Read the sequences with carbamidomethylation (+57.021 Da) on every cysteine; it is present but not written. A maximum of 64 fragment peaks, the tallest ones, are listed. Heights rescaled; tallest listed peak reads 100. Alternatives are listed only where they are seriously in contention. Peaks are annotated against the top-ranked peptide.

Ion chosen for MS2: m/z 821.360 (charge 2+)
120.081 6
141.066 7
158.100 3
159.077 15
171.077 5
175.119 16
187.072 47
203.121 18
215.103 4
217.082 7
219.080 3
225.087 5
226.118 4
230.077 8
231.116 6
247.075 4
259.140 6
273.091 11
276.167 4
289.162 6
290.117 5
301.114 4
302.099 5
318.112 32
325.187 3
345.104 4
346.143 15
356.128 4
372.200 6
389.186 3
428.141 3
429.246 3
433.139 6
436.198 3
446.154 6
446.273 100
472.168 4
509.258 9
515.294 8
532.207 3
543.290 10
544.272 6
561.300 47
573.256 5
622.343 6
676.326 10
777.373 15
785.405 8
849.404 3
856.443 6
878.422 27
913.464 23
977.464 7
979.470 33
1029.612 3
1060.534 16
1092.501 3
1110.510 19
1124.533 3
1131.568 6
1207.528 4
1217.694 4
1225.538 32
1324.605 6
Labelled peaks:
- y(1), 175.12
- y(2), 276.17
- y(4), 446.27
- y(5), 561.30
- y(6), 676.33
- y(7), 777.37
- y(8), 878.42
- y(9), 979.47
- y(10), 1110.51
- y(11), 1225.54
- y(12), 1324.61
- b(2), 187.07
- b(3), 318.11
- b(5), 532.21
- y(2)-NH3, 259.14
- y(4)-NH3, 429.25
- y(5)-H2O, 543.29
- y(5)-NH3, 544.27
- y(10)-H2O, 1092.50
- y(11)-H2O, 1207.53
- a(2), 159.08
- a(3), 290.12
- internal MV-CO, 203.12
- internal VD, 215.10
- internal TD, 217.08
- internal DM-CO, 219.08
- internal MV, 231.12
- internal DM, 247.08
- internal MVD, 346.14
Plausible peptides:
- GEMVDMTTTDN(deam)GLTR: 0.99
Mods: deamidation on N11
Calculated monoisotopic mass: 1640.7022 Da
Share of listed intensity explained: 70%
Bond coverage: 12 of 14
Stretches of unproven order: G1-E2, G12-L13

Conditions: Source organism: Staphylococcus aureus. Protease used: trypsin. Instrument used: Q Exactive HF.